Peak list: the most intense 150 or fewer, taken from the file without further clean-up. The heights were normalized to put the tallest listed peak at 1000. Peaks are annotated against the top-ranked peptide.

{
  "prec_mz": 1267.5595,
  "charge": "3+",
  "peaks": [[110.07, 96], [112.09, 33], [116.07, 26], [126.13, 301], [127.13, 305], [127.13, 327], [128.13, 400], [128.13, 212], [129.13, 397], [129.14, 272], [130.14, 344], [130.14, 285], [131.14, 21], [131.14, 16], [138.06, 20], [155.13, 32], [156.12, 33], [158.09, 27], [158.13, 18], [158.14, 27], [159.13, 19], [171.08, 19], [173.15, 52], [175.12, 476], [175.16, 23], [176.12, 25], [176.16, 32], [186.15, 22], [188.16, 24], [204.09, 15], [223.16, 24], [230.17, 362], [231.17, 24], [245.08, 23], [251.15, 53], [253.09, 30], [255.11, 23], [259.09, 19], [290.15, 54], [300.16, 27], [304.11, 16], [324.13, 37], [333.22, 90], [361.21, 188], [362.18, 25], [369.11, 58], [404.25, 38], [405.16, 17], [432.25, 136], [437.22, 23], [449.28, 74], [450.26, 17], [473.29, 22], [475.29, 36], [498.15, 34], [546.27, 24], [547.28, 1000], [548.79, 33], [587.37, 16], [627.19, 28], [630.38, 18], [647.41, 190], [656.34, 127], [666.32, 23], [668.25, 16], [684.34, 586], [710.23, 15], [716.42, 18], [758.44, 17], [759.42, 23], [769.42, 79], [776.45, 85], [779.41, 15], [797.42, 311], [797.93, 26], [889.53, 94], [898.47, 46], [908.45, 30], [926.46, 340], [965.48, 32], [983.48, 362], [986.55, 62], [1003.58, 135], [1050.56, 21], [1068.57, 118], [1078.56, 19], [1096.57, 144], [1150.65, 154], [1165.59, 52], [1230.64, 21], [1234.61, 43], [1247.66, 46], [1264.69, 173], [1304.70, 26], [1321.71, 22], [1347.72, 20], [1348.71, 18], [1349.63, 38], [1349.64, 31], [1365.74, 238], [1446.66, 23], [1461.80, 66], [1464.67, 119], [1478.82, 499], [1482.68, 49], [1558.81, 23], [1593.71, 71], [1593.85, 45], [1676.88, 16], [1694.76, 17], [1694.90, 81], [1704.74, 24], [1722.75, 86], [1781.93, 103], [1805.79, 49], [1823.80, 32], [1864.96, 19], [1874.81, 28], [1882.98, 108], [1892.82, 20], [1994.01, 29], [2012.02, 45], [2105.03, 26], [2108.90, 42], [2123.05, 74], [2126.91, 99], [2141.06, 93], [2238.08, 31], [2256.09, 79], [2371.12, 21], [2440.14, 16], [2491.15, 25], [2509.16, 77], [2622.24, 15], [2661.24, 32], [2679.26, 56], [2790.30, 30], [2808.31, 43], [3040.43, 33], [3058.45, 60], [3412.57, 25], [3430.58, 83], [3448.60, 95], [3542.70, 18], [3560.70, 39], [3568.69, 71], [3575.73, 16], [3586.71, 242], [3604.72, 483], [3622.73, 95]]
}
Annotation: 175.12 is y1, 290.15 is y2, 647.41 is y3, 776.45 is y4, 889.53 is y5, 1003.58 is y6, 1150.65 is y7, 1264.69 is y8, 1365.74 is y9, 1478.82 is y10, 1593.85 is y11, 1694.90 is y12, 1781.93 is y13, 1882.98 is y14, 2012.02 is y15, 2141.06 is y16, 2256.09 is y17, 2371.12 is y18, 361.21 is b1, 432.25 is b2, 547.28 is b3, 684.34 is b4, 797.42 is b5, 926.46 is b6, 983.48 is b7, 1096.57 is b8, 548.79 is b8++, 158.09 is y1-NH3, 630.38 is y3-NH3, 758.44 is y4-H2O, 759.42 is y4-NH3, 986.55 is y6-NH3, 1247.66 is y8-NH3, 1347.72 is y9-H2O, 1461.80 is y10-NH3, 1676.88 is y12-H2O, 1864.96 is y14-H2O, 1994.01 is y15-H2O, 2123.05 is y16-H2O, 2238.08 is y17-H2O, 2440.14 is y19-H3PO4, 666.32 is b4-H2O, 779.41 is b5-H2O, 908.45 is b6-H2O, 965.48 is b7-H2O, 1078.56 is b8-H2O, 1165.59 is b9-H3PO4, 333.22 is a1, 404.25 is a2, 656.34 is a4, 769.42 is a5, 898.47 is a6, 1068.57 is a8, 223.16 is int. HL-CO, 245.08 is int. DE, 251.15 is int. HL, 253.09 is int. DH, 259.09 is int. EE, 300.16 is int. LEG, 304.11 is int. STD, 324.13 is int. ADH, 405.16 is int. TSTD, 437.22 is int. ADHL, 473.29 is int. K(+229.16)D, 110.07 is imm H, 112.09 is imm R-NH3, 230.17 is cleaved tag, 126.13 is reporter ion, 127.13 is reporter ion, 127.13 is reporter ion, 128.13 is reporter ion, 128.13 is reporter ion, 129.13 is reporter ion, 129.14 is reporter ion, 130.14 is reporter ion, 130.14 is reporter ion, 131.14 is reporter ion, 131.14 is reporter ion, 176.12 is y1 isotope, 231.17 is cleaved tag isotope, 1348.71 is y9-H2O isotope
Peptide candidates:
1. (+229.16)-MADHLEGLS(+79.97)S(+79.97)DDEETSTDITNFNLEK(+229.16)DR	confident
PTMs: a TMT 6/10/11-plex tag on the N-terminus, phosphorylation on S9, phosphorylation on S10 and a TMT 6/10/11-plex tag on K26 | Mass error: -0.3 ppm | Share of listed intensity explained: 77% | Cleavages seen: 26 of 27 | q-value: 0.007 | From protein: PAX3- and PAX7-binding protein 1 (PAXBP1, Q9Y5B6) | Species: Homo sapiens | Residues whose order the peaks leave open: none

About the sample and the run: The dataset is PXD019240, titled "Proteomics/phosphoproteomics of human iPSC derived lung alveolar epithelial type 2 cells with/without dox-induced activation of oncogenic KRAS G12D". Taxon: Homo sapiens. Recorded for this sample: strain: iPSC line with NKX2-1 GFP and SFTPC tdTomato reporters; material: iPSC-derived alveolar epithelial type 2 cells; genotype: doxycycline-inducible KRAS G12D in AAVS1; extract: phosphopeptide enrichment; tmt mix: doxycycline vs vehicle. The enzyme used for digestion was trypsin. MS instrument: Q Exactive HF-X. Peaks come from MaxQuant's processed lists, in which most multiply charged fragments are given as 1+.